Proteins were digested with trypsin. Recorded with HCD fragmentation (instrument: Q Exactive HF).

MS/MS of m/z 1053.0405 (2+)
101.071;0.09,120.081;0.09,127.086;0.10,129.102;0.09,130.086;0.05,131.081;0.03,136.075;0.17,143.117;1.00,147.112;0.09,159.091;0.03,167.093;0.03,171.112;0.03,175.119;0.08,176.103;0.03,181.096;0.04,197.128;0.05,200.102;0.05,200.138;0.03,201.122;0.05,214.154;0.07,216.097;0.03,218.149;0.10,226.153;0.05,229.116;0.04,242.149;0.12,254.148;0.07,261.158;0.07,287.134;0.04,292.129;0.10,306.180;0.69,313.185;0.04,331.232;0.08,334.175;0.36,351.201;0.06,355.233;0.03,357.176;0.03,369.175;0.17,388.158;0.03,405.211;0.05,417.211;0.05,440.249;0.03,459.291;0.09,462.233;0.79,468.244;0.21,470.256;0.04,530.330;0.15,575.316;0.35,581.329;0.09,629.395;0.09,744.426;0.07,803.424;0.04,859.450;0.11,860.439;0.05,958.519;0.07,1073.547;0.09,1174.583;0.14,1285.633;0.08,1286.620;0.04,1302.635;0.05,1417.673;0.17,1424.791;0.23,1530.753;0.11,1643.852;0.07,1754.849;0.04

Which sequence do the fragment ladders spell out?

Neutral precursor mass: 2104.066 Da, from m/z 1053.0405 at charge 2+.

y ladder from the C-terminus, baseline water + proton = 19.018:
y1 147.112: +128.094 = K
y2 218.149: +71.037 = A
y3 331.232: +113.083 = L/I
y4 459.291: +128.059 = Q
y5 530.330: +71.039 = A
y6 629.395: +99.065 = V
y7 744.426: +115.031 = D
y8 859.450: +115.024 = D
y9 958.519: +99.069 = V
y10 1073.547: +115.028 = D
y11 1174.583: +101.036 = T
y12 1302.635: +128.052 = Q
y13 1417.673: +115.038 = D
y14 1530.753: +113.080 = L/I
y15 1643.852: +113.099 = L/I
Going from the last y ion to the whole peptide (MH+): 461.22 = unidentified residues

For the b series, read from the N-terminus and start from a proton (1.007):
b1 171.112: +170.105 = L/I with the terminal +57.02
b2 334.175: +163.063 = Y
b3 462.233: +128.058 = Q
b4 575.316: +113.083 = L/I
b6 803.424: +228.108 = a gap (could be D + L/I, or E + V, or M + P, in either order)

Sequence matched: (+57.02)-IYQLLDQTDVDDVAQLAK (theoretical mass 2104.069 Da). The steps do not tell L from I, so the letters chosen there are not shown by the ladders.

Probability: 0.90
Assignments: a1 (143.117); b3 (462.233); a2 (306.180); b2 (334.175); b4 (575.316); immonium Y (136.075); y13 (1417.673); y5 (530.330); y11 (1174.583); int QL (242.149); y14 (1530.753); y8 (859.450); int YQ (292.129); y2 (218.149); y1-H2O (129.102); y1 (147.112); y4 (459.291); immonium Q (101.071); y6 (629.395); y10 (1073.547); y3 (331.232); y12-NH3 (1285.633); int QL-CO (214.154); y15 (1643.852); y7 (744.426); y9 (958.519); y12 (1302.635); y2-NH3 (201.122); int YQL (405.211); int AQ (200.102); y1-NH3 (130.086); int QLLD (470.256); int AQL (313.185); y16-NH3 (1754.849); int LD (229.116); b6 (803.424); int LDQ (357.176); y2-H2O (200.138); int QLL (355.233); b1 (171.112)